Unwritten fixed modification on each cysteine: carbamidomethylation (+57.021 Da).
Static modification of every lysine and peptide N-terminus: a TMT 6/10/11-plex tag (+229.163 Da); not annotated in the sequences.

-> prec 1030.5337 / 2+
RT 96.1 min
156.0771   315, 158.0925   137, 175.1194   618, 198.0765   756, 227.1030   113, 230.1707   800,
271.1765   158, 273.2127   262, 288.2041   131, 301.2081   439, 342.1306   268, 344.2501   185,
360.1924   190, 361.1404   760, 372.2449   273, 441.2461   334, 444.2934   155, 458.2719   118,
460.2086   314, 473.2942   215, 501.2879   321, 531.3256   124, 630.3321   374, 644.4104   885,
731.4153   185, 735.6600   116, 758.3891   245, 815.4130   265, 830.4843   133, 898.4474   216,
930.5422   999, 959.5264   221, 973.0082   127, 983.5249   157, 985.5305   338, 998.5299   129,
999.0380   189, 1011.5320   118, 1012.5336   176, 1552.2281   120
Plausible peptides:
1. AAEEQGM(+15.99)LPEDLSGVIR (secure, 99%)
Elemental formula: C84[13C]4H147N22[15N]O31S | Share of listed intensity explained: 58% | Bonds covered: 12 of 16 | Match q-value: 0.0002 | Precursor neutral mass: 2059.053 Da | Cleavage: one end was not made by the enzyme | Residues whose order the peaks leave open: M7-L8, P9-D11, G14-V15
Peaks accounted for:
156.0771   315 "?", 158.0925   137 "y1-NH3", 175.1194   618 "y1", 198.0765   756 "?", 227.1030   113 "internal PE", 230.1707   800 "intact tag",
271.1765   158 "y2-NH3", 273.2127   262 "a1", 288.2041   131 "y2", 301.2081   439 "b1", 342.1306   268 "internal PED", 344.2501   185 "a2",
360.1924   190 "?", 361.1404   760 "?", 372.2449   273 "b2", 441.2461   334 "?", 444.2934   155 "y4", 458.2719   118 "?",
460.2086   314 "?", 473.2942   215 "a3", 501.2879   321 "b3", 531.3256   124 "y5", 630.3321   374 "b4", 644.4104   885 "y6",
731.4153   185 "?", 735.6600   116 "?", 758.3891   245 "b5", 815.4130   265 "b6", 830.4843   133 "?", 898.4474   216 "b7-CH4SO",
930.5422   999 "?", 959.5264   221 "?", 973.0082   127 "?", 983.5249   157 "?", 985.5305   338 "y9", 998.5299   129 "precursor-CH4SO^2",
999.0380   189 "precursor-CH4SO^2 M+1", 1011.5320   118 "b8-CH4SO", 1012.5336   176 "?", 1552.2281   120 "?"

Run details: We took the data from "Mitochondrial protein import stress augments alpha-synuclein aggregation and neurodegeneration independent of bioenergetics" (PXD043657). Sample from Mus musculus. Enzyme used for proteolysis: trypsin. Instrument used: Orbitrap Fusion Lumos.